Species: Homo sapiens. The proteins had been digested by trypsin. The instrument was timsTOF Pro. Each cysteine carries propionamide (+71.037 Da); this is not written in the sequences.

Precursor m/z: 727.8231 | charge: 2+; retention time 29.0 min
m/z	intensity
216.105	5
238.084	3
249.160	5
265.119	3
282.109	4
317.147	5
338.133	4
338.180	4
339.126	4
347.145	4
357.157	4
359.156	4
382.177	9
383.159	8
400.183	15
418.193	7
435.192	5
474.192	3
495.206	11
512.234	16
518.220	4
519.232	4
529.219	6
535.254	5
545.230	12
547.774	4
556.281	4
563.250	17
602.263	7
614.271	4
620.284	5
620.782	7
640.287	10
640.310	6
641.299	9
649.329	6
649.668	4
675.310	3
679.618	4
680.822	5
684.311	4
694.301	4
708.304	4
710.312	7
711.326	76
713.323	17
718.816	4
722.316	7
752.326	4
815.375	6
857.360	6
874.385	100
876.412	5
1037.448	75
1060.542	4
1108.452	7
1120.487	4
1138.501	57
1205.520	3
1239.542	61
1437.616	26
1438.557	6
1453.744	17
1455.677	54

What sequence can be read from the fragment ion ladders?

Precursor: m/z 727.8231; charge: 2+; neutral mass: 1453.632 Da.

y-ion series, C-terminus onward, starting at 19.018 (water plus a proton):
y2 338.180: +319.162 = tentatively R + Y, order unknown
y3 512.234: +174.054 = C(+71.04)
y4 640.287: +128.053 = Q
y5 711.326: +71.039 = A
y6 874.385: +163.059 = Y
y7 1037.448: +163.063 = Y
y8 1138.501: +101.053 = T
y9 1239.542: +101.041 = T
MH+ minus the last y ion: 215.10 = tentatively N + T, or Q + S, order unknown

From the N-terminus, the b series, with one proton (1.007) as its origin:
b 317.147: +316.140 = an unassigned stretch
b 418.193: +101.046 = T

These singly charged ions give only part of the sequence: <215.10>TTYYAQC<319.162>.

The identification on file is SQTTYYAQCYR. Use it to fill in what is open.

215.10 Da is SQ, whose residues add up to 215.091.
319.162 Da is YR, whose residues add up to 319.164.
Calculated mass 1453.630 Da; observed 1453.632 Da.

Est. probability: 0.99
Peak assignments:
338.180	y2
512.234	y3
640.287	y4
711.326	y5
874.385	y6
1037.448	y7
519.232	y7++
1138.501	y8
1239.542	y9
620.284	y9++
684.311	y10++
317.147	b3
418.193	b4
495.206	y3-NH3
694.301	y5-NH3
857.360	y6-NH3
1120.487	y8-H2O
675.310	y10-H2O++
400.183	b4-H2O
563.250	b5-H2O
718.816	p-H2O++
265.119	int TY
620.782	y9++ isotope